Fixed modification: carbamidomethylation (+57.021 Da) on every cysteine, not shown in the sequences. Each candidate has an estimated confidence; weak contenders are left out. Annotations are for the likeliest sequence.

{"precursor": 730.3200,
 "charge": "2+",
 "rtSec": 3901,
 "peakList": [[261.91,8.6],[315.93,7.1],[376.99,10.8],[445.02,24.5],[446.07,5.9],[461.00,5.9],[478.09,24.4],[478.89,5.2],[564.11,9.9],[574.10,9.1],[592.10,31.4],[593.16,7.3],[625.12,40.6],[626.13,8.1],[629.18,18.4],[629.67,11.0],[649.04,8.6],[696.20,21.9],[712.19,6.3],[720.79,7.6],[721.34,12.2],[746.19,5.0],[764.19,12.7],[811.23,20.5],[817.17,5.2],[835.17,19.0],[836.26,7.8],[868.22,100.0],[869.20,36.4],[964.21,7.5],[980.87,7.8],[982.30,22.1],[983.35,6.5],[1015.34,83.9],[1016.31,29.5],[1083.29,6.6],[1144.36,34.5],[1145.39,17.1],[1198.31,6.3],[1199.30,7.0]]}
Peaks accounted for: 261.91 is y2 | 376.99 is y3 | 478.09 is y4 | 625.12 is y5 | 696.20 is y6 | 811.23 is y7 | 868.22 is y8 | 1015.34 is y9 | 1144.36 is y10 | 629.18 is y11++ | 315.93 is b3 | 445.02 is b4 | 592.10 is b5 | 649.04 is b6 | 764.19 is b7 | 835.17 is b8 | 982.30 is b9 | 1083.29 is b10 | 1198.31 is b11 | 461.00 is y4-NH3 | 574.10 is b5-H2O | 746.19 is b7-H2O | 817.17 is b8-H2O | 964.21 is b9-H2O | 564.11 is a5 | 721.34 is prec-H2O++ | 446.07 is b4 13C | 478.89 is y4 13C | 593.16 is b5 13C | 626.13 is y5 13C | 836.26 is b8 13C | 869.20 is y8 13C | 983.35 is b9 13C | 1016.31 is y9 13C | 1145.39 is y10 13C
Suggested sequence: SDIEFGDAFTDSR (confidence 0.99)
Calculated mass: 1458.6263 Da
Precursor mass error: -0.6 ppm
Share of listed intensity explained: 94%
Cleavages seen: 10 of 12
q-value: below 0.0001
Precursor neutral mass: 1458.625 Da
Order not shown by the fragments: S1-D2, S12-R13

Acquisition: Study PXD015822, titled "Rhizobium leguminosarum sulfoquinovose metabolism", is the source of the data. Organism of origin: Rhizobium cf. leguminosarum. Recorded for this sample: material: whole cell lysate; treatment: sulfoquinovose. The proteins underwent trypsin digestion. Spectra were acquired by CID fragmentation; the instrument was LTQ Orbitrap Elite. Fragment m/z values are accurate only to about 0.5.